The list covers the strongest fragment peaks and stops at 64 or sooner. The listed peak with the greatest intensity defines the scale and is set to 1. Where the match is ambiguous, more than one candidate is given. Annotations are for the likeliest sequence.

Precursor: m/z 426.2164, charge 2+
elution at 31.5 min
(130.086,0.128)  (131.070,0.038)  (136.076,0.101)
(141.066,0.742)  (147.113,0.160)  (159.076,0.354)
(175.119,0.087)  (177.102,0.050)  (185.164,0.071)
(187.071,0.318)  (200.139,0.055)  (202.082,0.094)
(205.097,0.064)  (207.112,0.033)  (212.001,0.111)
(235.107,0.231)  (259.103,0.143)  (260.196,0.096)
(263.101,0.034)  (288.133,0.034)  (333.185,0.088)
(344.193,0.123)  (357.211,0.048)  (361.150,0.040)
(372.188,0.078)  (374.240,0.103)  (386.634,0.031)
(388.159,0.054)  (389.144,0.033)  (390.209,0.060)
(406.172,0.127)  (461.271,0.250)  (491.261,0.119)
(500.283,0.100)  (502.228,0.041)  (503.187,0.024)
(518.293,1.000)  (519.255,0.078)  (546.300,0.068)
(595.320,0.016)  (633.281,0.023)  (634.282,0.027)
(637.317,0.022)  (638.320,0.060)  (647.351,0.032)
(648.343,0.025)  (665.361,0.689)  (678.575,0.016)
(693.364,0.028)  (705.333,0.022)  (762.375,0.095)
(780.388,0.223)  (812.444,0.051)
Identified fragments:
ion	m/z
y1	147.113
y2	260.196
y3	374.240
y4	461.271
y5	518.293
y6	665.361
y6++	333.185
y7	780.388
b2	187.071
y1-NH3	130.086
y3-NH3	357.211
y5-H2O	500.283
y6-H2O	647.351
y7-H2O	762.375
a2	159.076
int(FG-CO)	177.102
int(SN)	202.082
int(FG)	205.097
int(DF-CO)	235.107
int(GSN)	259.103
int(DF)	263.101
int(GSNI)	372.188
int(FGSN)	406.172
Rank 1: ADFGSNIK (prob. 0.99)
Modifications: none
Calculated mass: 850.4185 Da
Error: -0.3 ppm
Backbone bonds with an ion: 7 of 7
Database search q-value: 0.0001
Protein's organism: Mus musculus
Measured neutral mass: 850.418 Da

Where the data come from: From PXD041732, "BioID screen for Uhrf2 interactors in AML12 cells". organism=Mus musculus. Sample details: strain: AML12; material: hepatocyte cell line cells; genotype: doxycycline-inducible Uhrf2-BioID; treatment: doxycycline + MG-132; dose: doxycycline 10 ug/ml, MG-132 5 uM; medium: DMEM, 10% FBS, 1% penicillin/streptomycin, 50 uM biotin; extract: streptavidin pull-down of biotinylated proteins. The peptides result from digestion with trypsin. Recorded on Q Exactive HF.